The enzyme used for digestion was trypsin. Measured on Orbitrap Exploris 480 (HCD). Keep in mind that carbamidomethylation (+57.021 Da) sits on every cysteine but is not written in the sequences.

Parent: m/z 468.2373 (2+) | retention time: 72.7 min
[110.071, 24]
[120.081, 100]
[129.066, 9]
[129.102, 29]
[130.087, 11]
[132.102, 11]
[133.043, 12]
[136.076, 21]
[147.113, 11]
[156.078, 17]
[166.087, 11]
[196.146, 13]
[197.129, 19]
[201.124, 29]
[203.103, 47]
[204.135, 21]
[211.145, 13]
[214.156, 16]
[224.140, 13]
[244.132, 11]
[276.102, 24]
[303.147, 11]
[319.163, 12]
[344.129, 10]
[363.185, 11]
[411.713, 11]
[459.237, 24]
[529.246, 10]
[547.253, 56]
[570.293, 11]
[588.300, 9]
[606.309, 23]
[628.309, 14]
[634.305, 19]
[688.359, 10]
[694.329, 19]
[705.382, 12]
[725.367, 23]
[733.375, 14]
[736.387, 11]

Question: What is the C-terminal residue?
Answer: K, lysine.

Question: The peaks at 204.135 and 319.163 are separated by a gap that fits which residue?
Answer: The interval measures 115.028 and matches aspartate (D), residue mass 115.027.

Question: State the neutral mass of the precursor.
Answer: 934.460 Da, which is the difference m/z − 1.00728 multiplied by 2.

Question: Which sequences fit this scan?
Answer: QLFPMDGK
Match confidence: 99%

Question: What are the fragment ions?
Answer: 120.081: imm. F; 129.102: y1-H2O; 130.087: y1-NH3; 147.113: y1; 204.135: y2; 214.156: a2; 224.140: b2-H2O; 319.163: y3; 344.129: internal PMD; 459.237: parent-H2O(2+); 529.246: y5-H2O; 547.253: y5; 694.329: y6